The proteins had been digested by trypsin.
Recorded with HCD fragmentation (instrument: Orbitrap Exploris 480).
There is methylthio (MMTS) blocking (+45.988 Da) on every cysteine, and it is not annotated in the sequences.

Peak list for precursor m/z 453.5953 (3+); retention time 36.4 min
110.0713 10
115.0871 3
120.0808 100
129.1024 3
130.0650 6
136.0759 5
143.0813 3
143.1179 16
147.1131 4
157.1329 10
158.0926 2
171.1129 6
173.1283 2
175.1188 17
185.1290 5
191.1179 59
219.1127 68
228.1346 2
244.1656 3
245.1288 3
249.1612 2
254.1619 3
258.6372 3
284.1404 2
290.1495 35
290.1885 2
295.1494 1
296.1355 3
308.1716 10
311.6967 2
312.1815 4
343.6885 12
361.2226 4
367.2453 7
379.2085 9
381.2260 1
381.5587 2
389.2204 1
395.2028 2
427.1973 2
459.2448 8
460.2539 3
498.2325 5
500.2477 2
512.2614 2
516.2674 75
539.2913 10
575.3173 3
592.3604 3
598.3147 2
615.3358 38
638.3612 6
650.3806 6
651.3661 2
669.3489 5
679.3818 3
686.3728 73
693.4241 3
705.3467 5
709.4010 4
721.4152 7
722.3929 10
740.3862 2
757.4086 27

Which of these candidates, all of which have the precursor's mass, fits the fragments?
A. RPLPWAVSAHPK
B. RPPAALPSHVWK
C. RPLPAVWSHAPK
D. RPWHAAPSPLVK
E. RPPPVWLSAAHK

A.

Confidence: 99%
Fragment annotation:
- 147.1131: y1
- 244.1656: y2
- 381.2260: y3
- 191.1179: y3^2+
- 539.2913: y5
- 638.3612: y6
- 709.4010: y7
- 254.1619: b2
- 367.2453: b3
- 650.3806: b5
- 721.4152: b6
- 129.1024: y1-H2O
- 175.1188: b3-H2O^2+
- 693.4241: a6
- 110.0713: imm. H